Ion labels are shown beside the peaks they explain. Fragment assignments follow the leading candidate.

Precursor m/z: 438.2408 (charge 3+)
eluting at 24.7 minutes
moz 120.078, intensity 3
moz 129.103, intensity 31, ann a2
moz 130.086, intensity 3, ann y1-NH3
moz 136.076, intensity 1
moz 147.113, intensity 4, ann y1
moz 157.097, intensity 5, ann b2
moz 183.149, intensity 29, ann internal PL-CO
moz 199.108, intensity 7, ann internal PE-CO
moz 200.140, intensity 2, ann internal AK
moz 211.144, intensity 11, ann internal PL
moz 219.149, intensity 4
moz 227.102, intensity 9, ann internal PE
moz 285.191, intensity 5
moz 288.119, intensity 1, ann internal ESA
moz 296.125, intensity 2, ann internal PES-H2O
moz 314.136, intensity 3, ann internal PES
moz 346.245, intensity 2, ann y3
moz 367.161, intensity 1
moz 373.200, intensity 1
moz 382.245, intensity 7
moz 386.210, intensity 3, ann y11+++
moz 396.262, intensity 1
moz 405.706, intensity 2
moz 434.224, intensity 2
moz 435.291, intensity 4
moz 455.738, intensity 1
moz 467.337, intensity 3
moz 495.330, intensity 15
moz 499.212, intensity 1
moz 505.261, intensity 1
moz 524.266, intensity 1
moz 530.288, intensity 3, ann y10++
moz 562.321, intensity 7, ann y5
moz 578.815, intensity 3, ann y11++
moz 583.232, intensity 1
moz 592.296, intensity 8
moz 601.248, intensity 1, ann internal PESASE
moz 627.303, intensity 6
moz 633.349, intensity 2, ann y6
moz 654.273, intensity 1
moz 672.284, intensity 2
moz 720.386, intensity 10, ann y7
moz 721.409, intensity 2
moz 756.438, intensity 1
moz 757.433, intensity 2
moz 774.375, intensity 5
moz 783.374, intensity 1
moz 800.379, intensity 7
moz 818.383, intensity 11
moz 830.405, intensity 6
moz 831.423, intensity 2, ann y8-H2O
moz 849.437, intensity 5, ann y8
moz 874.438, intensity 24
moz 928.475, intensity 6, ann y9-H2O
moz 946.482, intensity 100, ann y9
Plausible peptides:
#1 GVPLPESASEAKK	very strong, 99%
Modified residues: none | Theoretical neutral mass: 1311.7034 Da | Intensity explained: 66% | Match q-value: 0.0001 | From protein: TMEM205-like domain-containing protein (PF3D7_1237700, Q8I546) | Residues: 71-83 | Taxon: Plasmodium falciparum | Order taken from the database: G1-V2, S9-E10, A11-K12

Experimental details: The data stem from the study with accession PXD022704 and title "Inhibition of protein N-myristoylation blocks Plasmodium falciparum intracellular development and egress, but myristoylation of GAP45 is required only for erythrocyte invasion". Species of origin: Plasmodium falciparum 3D7. Saponin-lysed parasites; YnMyr-labelled proteins clicked to AzTB biotin, neutravidin-enriched, reduced, alkylated, on-bead trypsin digested, StageTip desalted; nanoLC C18 50 cm, Q Exactive DDA HCD, label-free quantification. Conditions of this sample: strain: 3D7; material: schizont-stage parasites (saponin-lysed infected erythrocytes); treatment: vehicle (DMSO); time: 11 hours labelling, 34 to 45 hours post-invasion; medium: RPMI 1640 with Albumax II; extract: YnMyr-labelled proteins, neutravidin enriched. Protein digestion was performed with trypsin. The instrument used was Q Exactive.